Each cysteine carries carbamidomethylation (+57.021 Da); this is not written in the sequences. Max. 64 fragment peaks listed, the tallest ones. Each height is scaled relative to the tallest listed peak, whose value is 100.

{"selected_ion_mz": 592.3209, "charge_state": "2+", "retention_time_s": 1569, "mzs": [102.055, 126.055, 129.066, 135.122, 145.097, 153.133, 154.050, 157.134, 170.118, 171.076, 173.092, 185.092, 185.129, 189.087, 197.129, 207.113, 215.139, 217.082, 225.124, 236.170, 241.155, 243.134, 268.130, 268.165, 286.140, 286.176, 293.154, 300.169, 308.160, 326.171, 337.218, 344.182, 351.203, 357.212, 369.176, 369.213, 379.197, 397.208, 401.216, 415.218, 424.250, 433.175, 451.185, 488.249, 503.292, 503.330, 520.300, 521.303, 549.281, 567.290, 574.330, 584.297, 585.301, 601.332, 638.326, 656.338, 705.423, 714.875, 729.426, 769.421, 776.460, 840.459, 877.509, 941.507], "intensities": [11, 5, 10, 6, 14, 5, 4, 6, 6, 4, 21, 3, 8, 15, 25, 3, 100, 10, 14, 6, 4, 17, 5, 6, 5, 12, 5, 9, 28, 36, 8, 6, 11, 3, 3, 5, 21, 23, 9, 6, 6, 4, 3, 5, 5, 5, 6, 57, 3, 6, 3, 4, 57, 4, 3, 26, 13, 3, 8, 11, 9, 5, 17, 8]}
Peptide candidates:
#1 EITALAPSTM[+15.9949]K[+6.0201] | confident
PTMs: oxidation on M10 and a heavy SILAC label on K11
Elemental formula: C44[13C]6H88N12O18S
Precursor error: +0.9 ppm
Explained intensity: 77%
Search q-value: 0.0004
Residues the ladder does not order: E1-I2
Fragment ions: 153.133: y1+ | 300.169: y2+ | 401.216: y3+ | 488.249: y4+ | 585.301: y5+ | 293.154: y5++ | 656.338: y6+ | 769.421: y7+ | 840.459: y8+ | 941.507: y9+ | 243.134: b2+ | 344.182: b3+ | 415.218: b4+ | 135.122: y1-H2O+ | 236.170: y2-CH4SO+ | 337.218: y3-CH4SO+ | 424.250: y4-CH4SO+ | 521.303: y5-CH4SO+ | 567.290: y5-H2O+ | 638.326: y6-H2O+ | 705.423: y7-CH4SO+ | 776.460: y8-CH4SO+ | 877.509: y9-CH4SO+ | 225.124: b2-H2O+ | 326.171: b3-H2O+ | 397.208: b4-H2O+ | 102.055: a1+ | 215.139: a2+ | 145.097: TA-CO internal | 157.134: AL-CO internal | 171.076: ST-H2O internal | 173.092: TA internal | 185.092: PS internal | 185.129: AL internal | 189.087: ST internal | 268.130: PST-H2O internal | 268.165: ITA-H2O internal | 286.140: PST internal | 286.176: ITA internal | 357.212: TALA internal | 369.213: LAPS internal | 433.175: PSTM[+15.9949] internal

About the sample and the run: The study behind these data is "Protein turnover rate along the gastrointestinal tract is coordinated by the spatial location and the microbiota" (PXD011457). Taxon: Mus musculus. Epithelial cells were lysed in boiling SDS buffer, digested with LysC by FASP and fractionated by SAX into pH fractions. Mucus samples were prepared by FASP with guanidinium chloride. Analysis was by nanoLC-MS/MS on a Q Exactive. Recorded for this sample: treatment: germ-free. Ions fragmented via HCD.